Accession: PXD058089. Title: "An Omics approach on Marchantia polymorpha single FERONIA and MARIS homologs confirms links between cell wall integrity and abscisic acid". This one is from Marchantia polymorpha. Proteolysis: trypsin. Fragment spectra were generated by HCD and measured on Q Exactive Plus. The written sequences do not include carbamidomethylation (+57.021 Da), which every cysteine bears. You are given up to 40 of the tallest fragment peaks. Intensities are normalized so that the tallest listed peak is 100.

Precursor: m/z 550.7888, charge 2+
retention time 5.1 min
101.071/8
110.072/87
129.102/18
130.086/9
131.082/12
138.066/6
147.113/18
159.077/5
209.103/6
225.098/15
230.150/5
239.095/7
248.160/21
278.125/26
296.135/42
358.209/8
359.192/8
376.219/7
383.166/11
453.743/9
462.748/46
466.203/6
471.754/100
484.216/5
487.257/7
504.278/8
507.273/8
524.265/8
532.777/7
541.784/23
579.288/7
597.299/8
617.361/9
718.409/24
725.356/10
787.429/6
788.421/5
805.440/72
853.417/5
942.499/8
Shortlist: {"SAHSTLQQTK": "confident, 99%"}
Formula: C45H77N15O17 | Mass error: +0.8 ppm | Share of listed intensity explained: 94% | Protein: C2 domain-containing protein (AXG93_879s1070, A0A176WS12) | Organism: Marchantia polymorpha | Measured neutral mass: 1099.563 Da
Peak assignments:
ion	m/z
y8++	471.754
imm H	110.072
y7	805.440
y8-H2O++	462.748
b3	296.135
b3-H2O	278.125
y6	718.409
precursor-H2O++	541.784
y2	248.160
y1-H2O	129.102
y1	147.113
internal HS	225.098
a2	131.082
b4	383.166
b7	725.356
y1-NH3	130.086
y5	617.361
y8	942.499
y9++	507.273
imm Q	101.071
y3-NH3	359.192
y4	504.278
y3-H2O	358.209
b6	597.299
y3	376.219
b6-H2O	579.288
b5-H2O	466.203
internal AH	209.103
y7-H2O	787.429
b8	853.417
y2-H2O	230.150
b2	159.077
y7-NH3	788.421
b5	484.216